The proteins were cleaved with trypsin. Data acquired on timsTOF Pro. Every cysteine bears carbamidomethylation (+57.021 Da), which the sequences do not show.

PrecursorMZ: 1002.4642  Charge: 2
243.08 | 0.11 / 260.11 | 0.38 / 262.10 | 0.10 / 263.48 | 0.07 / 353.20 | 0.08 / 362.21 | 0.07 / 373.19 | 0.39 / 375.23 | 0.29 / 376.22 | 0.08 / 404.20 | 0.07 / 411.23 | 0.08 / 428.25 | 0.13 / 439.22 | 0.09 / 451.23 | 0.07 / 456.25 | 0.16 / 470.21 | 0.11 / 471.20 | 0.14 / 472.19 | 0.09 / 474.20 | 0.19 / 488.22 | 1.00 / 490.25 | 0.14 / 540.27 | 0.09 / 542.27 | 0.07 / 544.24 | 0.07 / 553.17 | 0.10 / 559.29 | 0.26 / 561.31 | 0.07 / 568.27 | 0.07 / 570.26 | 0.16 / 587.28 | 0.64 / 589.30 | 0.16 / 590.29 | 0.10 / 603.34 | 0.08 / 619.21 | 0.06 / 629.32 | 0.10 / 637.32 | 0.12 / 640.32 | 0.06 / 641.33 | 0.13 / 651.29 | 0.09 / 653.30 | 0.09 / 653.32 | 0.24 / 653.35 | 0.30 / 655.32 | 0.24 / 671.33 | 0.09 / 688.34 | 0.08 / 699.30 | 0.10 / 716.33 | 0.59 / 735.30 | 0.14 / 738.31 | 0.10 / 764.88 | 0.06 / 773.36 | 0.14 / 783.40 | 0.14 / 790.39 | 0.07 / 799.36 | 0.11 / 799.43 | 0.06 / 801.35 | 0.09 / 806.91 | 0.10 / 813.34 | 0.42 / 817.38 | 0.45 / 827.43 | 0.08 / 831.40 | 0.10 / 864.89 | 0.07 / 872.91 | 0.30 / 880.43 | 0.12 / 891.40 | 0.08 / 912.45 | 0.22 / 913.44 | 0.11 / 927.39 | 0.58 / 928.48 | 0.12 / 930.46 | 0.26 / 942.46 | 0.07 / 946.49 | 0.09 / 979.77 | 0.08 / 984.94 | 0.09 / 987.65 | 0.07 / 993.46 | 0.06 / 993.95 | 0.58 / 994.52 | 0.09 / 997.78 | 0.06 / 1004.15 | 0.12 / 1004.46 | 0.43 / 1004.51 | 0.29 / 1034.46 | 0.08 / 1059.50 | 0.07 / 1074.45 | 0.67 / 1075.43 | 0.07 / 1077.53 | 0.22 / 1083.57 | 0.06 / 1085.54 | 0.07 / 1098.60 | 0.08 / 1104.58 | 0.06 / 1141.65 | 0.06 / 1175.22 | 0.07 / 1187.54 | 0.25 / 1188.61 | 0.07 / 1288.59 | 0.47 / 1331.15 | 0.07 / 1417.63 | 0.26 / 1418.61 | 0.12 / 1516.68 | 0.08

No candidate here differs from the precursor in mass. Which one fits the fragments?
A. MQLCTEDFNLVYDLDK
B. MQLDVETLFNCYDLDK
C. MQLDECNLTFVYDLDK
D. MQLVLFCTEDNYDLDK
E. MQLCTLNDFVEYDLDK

The answer is B.

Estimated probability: 99%
Ions assigned: 488.22 (b4), 1074.45 (y8), 587.28 (b5), 716.33 (b6), 927.39 (y7), 993.95 (precursor-17^2+), 1288.59 (y10), 817.38 (b7), 813.34 (y6), 373.19 (b3), 260.11 (b2), 872.91 (y14^2+), 375.23 (y3), 1417.63 (y11), 559.29 (a5), 930.46 (b8), 1187.54 (y9), 653.32 (y5), 1077.53 (b9), 912.45 (b8-18), 456.25 (int. QLDV), 570.26 (b5-17), 490.25 (y4), 243.08 (b2-17), 470.21 (b4-18), 913.44 (b8-17), 799.36 (b7-18), 553.17 (int. NCYD), 699.30 (b6-17), 1516.68 (y12), 993.46 (precursor-18^2+)